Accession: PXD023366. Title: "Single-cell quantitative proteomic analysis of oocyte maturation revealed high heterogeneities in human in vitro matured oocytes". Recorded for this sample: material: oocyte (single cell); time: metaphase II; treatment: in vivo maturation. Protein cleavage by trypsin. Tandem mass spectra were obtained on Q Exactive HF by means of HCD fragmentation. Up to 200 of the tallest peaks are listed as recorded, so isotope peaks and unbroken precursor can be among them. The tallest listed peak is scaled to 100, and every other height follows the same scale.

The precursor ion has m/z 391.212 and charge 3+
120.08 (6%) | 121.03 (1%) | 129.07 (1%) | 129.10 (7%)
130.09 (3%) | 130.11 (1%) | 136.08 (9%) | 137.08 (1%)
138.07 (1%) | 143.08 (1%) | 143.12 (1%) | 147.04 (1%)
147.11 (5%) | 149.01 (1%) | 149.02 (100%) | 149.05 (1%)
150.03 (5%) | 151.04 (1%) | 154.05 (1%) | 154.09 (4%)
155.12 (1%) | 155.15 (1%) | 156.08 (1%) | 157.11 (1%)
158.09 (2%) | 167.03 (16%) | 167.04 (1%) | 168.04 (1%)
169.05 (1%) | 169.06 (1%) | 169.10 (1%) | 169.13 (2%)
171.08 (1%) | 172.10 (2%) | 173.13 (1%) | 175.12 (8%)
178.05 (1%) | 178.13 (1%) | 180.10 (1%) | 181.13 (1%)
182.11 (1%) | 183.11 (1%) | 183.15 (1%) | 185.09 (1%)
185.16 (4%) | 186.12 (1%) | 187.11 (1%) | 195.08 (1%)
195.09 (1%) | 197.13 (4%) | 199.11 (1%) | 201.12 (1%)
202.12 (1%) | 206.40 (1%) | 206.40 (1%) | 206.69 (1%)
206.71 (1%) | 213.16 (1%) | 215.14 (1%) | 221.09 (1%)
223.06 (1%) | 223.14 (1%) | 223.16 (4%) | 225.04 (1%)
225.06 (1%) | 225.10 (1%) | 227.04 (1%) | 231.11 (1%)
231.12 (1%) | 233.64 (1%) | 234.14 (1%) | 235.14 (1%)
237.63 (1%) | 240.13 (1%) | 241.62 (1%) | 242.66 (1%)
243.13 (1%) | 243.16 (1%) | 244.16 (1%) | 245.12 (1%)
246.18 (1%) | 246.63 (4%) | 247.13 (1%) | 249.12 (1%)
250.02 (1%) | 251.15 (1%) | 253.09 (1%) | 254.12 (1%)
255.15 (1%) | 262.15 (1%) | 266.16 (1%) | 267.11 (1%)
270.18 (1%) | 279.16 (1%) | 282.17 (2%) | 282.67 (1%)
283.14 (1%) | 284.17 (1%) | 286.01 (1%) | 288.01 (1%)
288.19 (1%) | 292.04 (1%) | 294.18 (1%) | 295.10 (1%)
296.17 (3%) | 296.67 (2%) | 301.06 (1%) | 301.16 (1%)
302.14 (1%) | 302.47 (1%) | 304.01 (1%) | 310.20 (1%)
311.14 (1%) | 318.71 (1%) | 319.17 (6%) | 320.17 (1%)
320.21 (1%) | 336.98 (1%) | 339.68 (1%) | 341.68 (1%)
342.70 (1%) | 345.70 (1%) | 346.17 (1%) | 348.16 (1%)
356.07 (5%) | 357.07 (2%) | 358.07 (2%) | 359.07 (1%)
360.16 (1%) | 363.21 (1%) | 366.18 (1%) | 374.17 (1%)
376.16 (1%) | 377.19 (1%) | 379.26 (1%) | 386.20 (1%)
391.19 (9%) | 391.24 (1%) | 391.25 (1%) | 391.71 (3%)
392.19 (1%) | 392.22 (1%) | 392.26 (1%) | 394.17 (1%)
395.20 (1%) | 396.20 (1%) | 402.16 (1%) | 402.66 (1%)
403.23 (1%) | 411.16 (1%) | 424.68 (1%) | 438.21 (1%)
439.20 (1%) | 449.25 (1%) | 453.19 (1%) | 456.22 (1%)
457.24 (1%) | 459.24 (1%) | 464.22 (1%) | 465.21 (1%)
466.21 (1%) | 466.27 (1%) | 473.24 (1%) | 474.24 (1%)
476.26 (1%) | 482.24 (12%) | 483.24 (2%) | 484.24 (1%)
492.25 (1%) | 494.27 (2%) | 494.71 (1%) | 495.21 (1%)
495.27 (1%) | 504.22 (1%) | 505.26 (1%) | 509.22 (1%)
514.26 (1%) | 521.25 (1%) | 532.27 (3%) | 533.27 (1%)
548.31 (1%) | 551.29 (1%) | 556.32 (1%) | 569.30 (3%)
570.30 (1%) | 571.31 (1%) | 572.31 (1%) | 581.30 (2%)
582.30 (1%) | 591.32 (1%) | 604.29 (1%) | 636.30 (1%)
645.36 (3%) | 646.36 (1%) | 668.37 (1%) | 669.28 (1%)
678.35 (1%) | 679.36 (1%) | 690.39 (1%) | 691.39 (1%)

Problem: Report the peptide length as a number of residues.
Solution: A total of 10 residues.

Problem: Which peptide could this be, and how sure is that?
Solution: KHEVPVYGSR 0.99

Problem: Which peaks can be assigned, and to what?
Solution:
imm. Y: 136.08
imm. Y isotope: 137.08
y1-H2O: 157.11
y1-NH3: 158.09
y1: 175.12
y4++: 241.62
y2-NH3: 245.12
y2: 262.15
b2: 266.16
b5++: 296.17
b5++ isotope: 296.67
y3-H2O: 301.16
y3-NH3: 302.14
y3: 319.17
y3 isotope: 320.17
y6++: 339.68
b6++: 345.70
b3-H2O: 377.19
b3: 395.20
b3 isotope: 396.20
y4-H2O: 464.22
y4-NH3: 465.21
y4-NH3 isotope: 466.21
a4: 466.27
b4-H2O: 476.26
y4: 482.24
y4 isotope: 483.24
y4 2nd isotope: 484.24
b4: 494.27
b4 isotope: 495.27
y5: 581.30
y5 isotope: 582.30
b5: 591.32
y6: 678.35
y6 isotope: 679.36
b6: 690.39
b6 isotope: 691.39

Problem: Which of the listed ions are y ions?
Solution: y1, y2, y3, y4, y5 and y6.

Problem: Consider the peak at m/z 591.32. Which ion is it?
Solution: What appears at m/z 591.32 is b5, namely the first 5 residues (KHEVP), charge 1+.

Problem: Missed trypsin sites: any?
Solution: Total missed: 1 (after K1).